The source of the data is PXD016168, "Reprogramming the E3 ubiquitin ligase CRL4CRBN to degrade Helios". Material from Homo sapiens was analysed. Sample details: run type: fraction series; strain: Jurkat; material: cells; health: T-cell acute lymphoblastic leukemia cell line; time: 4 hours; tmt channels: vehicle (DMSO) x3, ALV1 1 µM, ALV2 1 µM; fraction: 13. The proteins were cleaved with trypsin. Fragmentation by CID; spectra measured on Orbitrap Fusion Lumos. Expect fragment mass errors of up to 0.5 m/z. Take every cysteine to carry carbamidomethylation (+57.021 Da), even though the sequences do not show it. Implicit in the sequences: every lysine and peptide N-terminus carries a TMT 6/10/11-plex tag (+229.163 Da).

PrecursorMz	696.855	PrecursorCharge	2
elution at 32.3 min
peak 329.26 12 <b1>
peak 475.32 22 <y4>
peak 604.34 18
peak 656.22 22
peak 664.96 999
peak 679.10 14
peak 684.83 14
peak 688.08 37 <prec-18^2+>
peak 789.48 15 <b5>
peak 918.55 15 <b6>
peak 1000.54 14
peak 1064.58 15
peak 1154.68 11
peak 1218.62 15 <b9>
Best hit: VAM(+15.99)LEENGER (0.90)
Molecular formula: C54[13C]4H98N15[15N]O21S
Theoretical neutral mass: 1391.6918 Da
Bonds covered: 4 of 9
Observed mass: 1391.695 Da